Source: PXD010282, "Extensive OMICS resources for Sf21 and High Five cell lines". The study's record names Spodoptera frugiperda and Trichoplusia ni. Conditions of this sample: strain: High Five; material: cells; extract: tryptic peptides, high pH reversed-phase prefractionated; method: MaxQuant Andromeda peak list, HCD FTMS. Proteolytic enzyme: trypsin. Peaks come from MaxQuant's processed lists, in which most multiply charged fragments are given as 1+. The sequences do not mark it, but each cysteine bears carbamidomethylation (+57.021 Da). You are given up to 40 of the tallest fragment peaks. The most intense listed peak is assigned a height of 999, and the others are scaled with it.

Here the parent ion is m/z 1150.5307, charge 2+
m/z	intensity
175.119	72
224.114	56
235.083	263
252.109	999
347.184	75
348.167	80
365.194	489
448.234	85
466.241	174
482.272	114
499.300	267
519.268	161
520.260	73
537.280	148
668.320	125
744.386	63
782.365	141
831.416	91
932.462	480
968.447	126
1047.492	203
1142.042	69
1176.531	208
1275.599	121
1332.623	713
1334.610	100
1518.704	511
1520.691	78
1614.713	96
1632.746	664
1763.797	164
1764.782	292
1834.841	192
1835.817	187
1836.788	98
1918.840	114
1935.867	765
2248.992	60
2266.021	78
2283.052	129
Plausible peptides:
1. NHLTAMNWGVEDTSGGMPLNR: near certain, 99%
Theoretical neutral mass: 2299.0474 Da | Explained intensity: 86% | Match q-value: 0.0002 | From protein: Galectin (LOC113507075, A0A7E5WXZ8) | Organism: Trichoplusia ni | Measured neutral mass: 2299.047 Da | Stretches of unproven order: N1-H2, G15-M17, P18-N20
Annotated peaks:
175.119	72	y1
224.114	56	a2
235.083	263	b2-NH3
252.109	999	b2
347.184	75	b3-H2O
348.167	80	b3-NH3
365.194	489	b3
448.234	85	b4-H2O
466.241	174	b4
482.272	114	y4-NH3
499.300	267	y4
519.268	161	b5-H2O
520.260	73	unknown
537.280	148	b5
668.320	125	b6
744.386	63	y7
782.365	141	b7
831.416	91	y8
932.462	480	y9
968.447	126	b8
1047.492	203	y10
1142.042	69	unknown
1176.531	208	y11
1275.599	121	y12
1332.623	713	y13
1334.610	100	unknown
1518.704	511	y14
1520.691	78	unknown
1614.713	96	unknown
1632.746	664	y15
1763.797	164	y16
1764.782	292	unknown
1834.841	192	y17
1835.817	187	unknown
1836.788	98	unknown
1918.840	114	y18-NH3
1935.867	765	y18
2248.992	60	unknown
2266.021	78	unknown
2283.052	129	unknown